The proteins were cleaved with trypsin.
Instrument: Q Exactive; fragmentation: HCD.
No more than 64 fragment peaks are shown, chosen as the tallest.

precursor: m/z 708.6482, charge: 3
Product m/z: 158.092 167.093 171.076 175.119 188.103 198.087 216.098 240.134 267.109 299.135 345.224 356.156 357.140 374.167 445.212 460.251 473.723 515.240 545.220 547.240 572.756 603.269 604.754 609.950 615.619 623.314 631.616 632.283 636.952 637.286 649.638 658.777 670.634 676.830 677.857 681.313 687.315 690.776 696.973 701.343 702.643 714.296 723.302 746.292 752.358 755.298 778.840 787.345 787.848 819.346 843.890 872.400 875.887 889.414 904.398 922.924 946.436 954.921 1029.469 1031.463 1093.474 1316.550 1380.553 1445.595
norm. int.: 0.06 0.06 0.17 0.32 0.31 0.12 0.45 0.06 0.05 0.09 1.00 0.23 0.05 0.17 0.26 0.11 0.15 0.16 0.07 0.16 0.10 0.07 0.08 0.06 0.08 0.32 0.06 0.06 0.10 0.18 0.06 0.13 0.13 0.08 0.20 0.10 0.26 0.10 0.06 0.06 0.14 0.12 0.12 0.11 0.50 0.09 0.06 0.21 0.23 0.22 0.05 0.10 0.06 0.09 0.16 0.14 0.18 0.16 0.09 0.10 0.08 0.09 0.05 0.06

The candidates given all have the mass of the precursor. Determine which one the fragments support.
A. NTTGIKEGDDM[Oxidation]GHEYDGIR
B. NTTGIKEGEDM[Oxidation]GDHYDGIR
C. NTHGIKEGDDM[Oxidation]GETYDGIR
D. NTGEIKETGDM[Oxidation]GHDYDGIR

Choice A (NTTGIKEGDDM[Oxidation]GHEYDGIR). Matched b and y ions stand at 22 for A, 13 for B, 6 for C and 7 for D.

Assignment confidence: secure
Peak assignments:
175.12 → y1
345.22 → y3
460.25 → y4
623.31 → y5
752.36 → y6
889.41 → y7
445.21 → y7^2
946.44 → y8
473.72 → y8^2
1093.47 → y9
547.24 → y9^2
604.75 → y10^2
1380.55 → y12
690.78 → y12^2
755.30 → y13^2
819.35 → y14^2
875.89 → y15^2
904.40 → y16^2
603.27 → y16^3
954.92 → y17^2
636.95 → y17^3
670.63 → y18^3
216.10 → b2
374.17 → b4
1031.46 → b10
158.09 → y1-NH3
1029.47 → y9-CH4SO
515.24 → y9-CH4SO^2
572.76 → y10-CH4SO^2
1316.55 → y12-CH4SO
658.78 → y12-CH4SO^2
1445.60 → y13-CH4SO
723.30 → y13-CH4SO^2
746.29 → y13-H2O^2
787.35 → y14-CH4SO^2
843.89 → y15-CH4SO^2
872.40 → y16-CH4SO^2
922.92 → y17-CH4SO^2
198.09 → b2-H2O
299.14 → b3-H2O
356.16 → b4-H2O
357.14 → b4-NH3
188.10 → a2
687.32 → prec-CH4SO^3
702.64 → prec-H2O^3
267.11 → int HE
637.29 → y17^3 isotope
787.85 → y14-CH4SO^2 isotope